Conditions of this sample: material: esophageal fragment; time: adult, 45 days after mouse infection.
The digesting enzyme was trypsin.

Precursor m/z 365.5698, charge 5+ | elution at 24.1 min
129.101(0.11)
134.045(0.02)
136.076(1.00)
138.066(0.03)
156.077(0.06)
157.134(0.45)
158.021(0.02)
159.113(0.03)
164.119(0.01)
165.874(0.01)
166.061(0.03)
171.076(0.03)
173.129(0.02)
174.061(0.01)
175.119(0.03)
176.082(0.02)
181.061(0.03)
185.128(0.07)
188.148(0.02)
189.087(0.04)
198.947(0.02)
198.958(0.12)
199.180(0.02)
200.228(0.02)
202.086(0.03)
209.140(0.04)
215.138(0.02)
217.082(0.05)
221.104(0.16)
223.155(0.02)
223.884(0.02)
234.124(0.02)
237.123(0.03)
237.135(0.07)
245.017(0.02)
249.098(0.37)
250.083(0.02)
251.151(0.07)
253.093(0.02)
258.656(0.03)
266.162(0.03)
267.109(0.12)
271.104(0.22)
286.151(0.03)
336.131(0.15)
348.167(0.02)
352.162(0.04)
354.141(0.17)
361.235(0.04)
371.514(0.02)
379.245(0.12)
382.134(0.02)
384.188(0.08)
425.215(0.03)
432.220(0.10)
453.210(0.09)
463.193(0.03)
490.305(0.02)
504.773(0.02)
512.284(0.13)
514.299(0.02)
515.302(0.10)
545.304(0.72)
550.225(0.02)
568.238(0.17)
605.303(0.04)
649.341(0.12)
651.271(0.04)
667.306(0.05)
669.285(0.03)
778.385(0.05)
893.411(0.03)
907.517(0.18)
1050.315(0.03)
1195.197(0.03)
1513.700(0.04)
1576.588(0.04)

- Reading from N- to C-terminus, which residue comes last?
  Aspartate, i.e. D.

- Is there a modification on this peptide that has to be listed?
  No, nothing to report.

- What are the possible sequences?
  {"VSEHVDTYDEHKLHD": "98%"}

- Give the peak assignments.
  - y1, 134.045
- immonium Y, 136.076
- a2, 159.113
- y2-H2O, 253.093
- y2, 271.104
- SEH-H2O internal, 336.131
- HVD internal, 352.162
- SEH internal, 354.141
- HKL internal, 379.245
- DEH internal, 382.134
- y3, 384.188
- a4, 425.215
- b4, 453.210
- y4, 512.284
- y5, 649.341
- b6, 667.306
- y6, 778.385
- y7, 893.411

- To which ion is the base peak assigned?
  That's immonium Y at m/z 136.076, in other words the immonium ion of tyrosine.

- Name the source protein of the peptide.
  SmKK7 (G4VTQ0), residues 65 to 79.

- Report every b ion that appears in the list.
  b4 and b6.